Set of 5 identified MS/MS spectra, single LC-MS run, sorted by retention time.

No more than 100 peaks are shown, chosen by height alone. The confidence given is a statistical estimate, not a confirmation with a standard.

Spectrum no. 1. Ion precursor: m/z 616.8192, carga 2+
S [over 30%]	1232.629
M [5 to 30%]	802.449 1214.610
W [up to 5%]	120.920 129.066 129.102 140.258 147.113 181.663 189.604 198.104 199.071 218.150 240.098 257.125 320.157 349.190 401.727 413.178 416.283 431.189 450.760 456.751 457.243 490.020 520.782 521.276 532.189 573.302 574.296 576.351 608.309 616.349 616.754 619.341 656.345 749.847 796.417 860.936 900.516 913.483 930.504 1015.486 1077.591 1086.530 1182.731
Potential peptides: {"SSQQPEKVMAK": "99%"}
Modified residues: none
Explained intensity: 77%
Backbone bonds with an ion: 7 of 10
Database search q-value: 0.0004
Labelled peaks:
y1-H2O: 129.102
y1: 147.113
y2: 218.150
y3: 349.190
y7²⁺: 401.727
b4-H2O: 413.178
b4: 431.189
y8-H2O²⁺: 456.751
y8-NH3²⁺: 457.243
y9-H2O²⁺: 520.782
y9-NH3²⁺: 521.276
y10²⁺: 573.302
y5: 576.351
precursor-NH3²⁺: 608.309
int PEKVMA: 656.345
y7: 802.449
y8-NH3: 913.483
y8: 930.504
b9: 1015.486
b10: 1086.530
precursor: 1232.629

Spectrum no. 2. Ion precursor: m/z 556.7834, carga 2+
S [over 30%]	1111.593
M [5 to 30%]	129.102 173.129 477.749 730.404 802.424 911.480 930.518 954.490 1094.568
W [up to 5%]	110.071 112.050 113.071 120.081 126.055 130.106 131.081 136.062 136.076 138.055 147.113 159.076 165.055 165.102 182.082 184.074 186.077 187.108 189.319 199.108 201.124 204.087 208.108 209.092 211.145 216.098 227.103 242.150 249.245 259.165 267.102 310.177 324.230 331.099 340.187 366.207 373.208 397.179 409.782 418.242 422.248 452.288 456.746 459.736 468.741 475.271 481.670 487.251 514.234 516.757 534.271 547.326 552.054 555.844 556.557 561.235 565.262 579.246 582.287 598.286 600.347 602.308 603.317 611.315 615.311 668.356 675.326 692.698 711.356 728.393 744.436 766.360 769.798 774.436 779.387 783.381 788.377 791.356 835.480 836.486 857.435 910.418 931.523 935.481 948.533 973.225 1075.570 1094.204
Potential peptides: {"GTPELQNPEK": "99%"}
Modified residues: none
Explained intensity: 17%
Backbone bonds with an ion: 7 of 9
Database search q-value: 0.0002
Labelled peaks:
y1-H2O: 129.102
y1-H2O isotope: 130.106
a2: 131.081
y1: 147.113
b2: 159.076
y3: 373.208
y8-H2O²⁺: 468.741
y8²⁺: 477.749
y4: 487.251
y5-NH3: 598.286
y5: 615.311
y6: 728.393
y7: 857.435
y8: 954.490

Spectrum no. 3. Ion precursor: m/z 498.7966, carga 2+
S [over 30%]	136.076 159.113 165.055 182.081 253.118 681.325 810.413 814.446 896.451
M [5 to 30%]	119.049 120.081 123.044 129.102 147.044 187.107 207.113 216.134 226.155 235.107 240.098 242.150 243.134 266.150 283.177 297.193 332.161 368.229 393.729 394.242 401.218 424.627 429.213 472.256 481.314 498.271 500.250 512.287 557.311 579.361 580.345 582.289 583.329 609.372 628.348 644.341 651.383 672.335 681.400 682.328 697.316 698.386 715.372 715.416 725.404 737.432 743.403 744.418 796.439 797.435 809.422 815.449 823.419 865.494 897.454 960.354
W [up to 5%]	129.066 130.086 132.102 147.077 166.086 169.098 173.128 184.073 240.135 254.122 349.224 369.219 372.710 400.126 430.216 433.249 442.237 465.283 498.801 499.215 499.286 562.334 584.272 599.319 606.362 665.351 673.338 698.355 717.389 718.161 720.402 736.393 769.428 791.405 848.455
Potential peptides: {"KPAALQQQL": "90%"}
Modified residues: none
Explained intensity: 7%
Backbone bonds with an ion: 7 of 8
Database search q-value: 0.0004
Labelled peaks:
y1: 132.102
b2: 226.155
y2-H2O: 242.150
y2-NH3: 243.134
b3: 297.193
b4: 368.229
b7²⁺: 369.219
b8²⁺: 433.249
b5: 481.314
y4-H2O: 498.271
b6: 609.372
b7-NH3: 720.402
b7: 737.432
b8: 865.494

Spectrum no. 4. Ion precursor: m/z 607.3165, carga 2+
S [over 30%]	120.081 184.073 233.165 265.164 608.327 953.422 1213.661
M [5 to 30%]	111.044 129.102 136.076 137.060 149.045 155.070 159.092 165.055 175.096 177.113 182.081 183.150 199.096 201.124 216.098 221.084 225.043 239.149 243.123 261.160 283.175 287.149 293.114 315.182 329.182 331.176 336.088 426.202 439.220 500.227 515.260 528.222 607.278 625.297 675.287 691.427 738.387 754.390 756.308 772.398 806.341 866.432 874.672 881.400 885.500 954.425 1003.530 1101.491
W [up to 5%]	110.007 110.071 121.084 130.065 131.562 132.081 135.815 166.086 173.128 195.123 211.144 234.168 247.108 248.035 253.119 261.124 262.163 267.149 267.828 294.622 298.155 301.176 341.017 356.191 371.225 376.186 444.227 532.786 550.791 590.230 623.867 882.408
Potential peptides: {"FLSQLWKEY": "99%"}
Modified residues: none
Explained intensity: 36%
Backbone bonds with an ion: 6 of 8
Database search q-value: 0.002
Labelled peaks:
F immonium: 120.081
F immonium isotope: 121.084
Y immonium: 136.076
W immonium: 159.092
y1: 182.081
a2: 233.165
a2 isotope: 234.168
b2: 261.160
b2 isotope: 262.163
y2-H2O: 293.114
int LSQ: 329.182
y3: 439.220
int WKE: 444.227
int SQLW: 515.260
y4: 625.297
y5: 738.387
y6: 866.432
b7-H2O: 885.500

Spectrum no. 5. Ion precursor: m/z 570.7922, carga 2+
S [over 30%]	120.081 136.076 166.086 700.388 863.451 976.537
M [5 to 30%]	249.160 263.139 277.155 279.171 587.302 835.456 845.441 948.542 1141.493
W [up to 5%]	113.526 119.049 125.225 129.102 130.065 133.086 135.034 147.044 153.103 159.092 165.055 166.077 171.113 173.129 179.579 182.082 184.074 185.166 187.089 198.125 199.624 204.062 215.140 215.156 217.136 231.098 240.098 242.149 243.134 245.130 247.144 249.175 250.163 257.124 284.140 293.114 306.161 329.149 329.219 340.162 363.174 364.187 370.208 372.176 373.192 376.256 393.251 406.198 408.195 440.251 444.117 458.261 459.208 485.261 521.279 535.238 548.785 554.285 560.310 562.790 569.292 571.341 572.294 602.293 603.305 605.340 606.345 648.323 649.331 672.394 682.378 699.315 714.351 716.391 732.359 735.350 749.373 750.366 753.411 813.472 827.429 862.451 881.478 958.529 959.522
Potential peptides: {"YLMIQQTPF": "99%"}
Modified residues: none
Explained intensity: 32%
Backbone bonds with an ion: 6 of 8
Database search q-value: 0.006
Labelled peaks:
F immonium: 120.081
Y immonium: 136.076
y1: 166.086
y2-H2O: 245.130
a2: 249.160
a2 isotope: 250.163
y2: 263.139
b2: 277.155
y3: 364.187
int IQQ: 370.208
int MIQ: 373.192
b3: 408.195
b4: 521.279
y5-H2O: 602.293

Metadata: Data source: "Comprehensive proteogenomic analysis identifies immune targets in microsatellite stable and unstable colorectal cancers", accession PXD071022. The sample under study is from Homo sapiens. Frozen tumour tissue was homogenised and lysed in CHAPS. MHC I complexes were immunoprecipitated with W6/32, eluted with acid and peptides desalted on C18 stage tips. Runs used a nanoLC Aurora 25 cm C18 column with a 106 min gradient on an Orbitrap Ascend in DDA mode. Sample conditions: material: primary tumor tissue (colon); clinical group: colorectal adenocarcinoma; extract: HLA class I peptides (W6/32 immunoprecipitation). The analysis was done without digesting the sample with a protease. MS instrument: Orbitrap Ascend.